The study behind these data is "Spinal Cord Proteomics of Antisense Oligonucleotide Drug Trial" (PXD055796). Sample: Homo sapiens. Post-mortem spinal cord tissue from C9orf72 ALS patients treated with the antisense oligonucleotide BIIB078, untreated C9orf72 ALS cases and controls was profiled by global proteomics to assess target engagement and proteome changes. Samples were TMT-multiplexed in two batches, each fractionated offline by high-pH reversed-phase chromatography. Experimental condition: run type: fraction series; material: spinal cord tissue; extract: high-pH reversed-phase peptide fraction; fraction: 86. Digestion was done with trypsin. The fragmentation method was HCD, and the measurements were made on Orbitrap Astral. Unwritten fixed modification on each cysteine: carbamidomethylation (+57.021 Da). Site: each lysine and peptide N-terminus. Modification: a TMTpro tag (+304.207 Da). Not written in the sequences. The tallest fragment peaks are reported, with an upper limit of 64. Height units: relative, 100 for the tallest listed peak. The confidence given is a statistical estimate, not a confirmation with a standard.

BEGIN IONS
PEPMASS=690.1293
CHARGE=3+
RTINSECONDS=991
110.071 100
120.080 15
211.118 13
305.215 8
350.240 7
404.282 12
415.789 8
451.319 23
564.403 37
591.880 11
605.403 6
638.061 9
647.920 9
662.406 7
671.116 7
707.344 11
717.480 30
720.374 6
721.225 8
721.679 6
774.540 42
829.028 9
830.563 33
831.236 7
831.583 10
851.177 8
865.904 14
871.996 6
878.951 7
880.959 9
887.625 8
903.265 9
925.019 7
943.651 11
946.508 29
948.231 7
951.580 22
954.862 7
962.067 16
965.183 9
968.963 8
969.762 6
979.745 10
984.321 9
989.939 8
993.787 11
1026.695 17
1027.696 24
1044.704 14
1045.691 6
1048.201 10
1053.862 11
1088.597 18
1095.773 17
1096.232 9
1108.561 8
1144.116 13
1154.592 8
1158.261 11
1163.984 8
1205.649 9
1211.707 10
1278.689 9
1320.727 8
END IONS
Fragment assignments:
- imm. H, 110.071
- y4, 774.540
- y2, 564.403
- b5, 830.563
- b4, 717.480
- y1, 451.319
- b7-H2O, 1026.695
- b7, 1044.704
- b1, 404.282
- b6, 943.651
- b9++, 647.920
- cleaved tag, 305.215
- y5, 887.625
Rank 1: VISLLLTHLPLLK
P(correct): 0.99
Calculated monoisotopic mass: 2067.3681 Da
Explained intensity: 40%
Source protein: Protein Smaug homolog 1 (SAMD4A, Q9UPU9)
Location: 79-91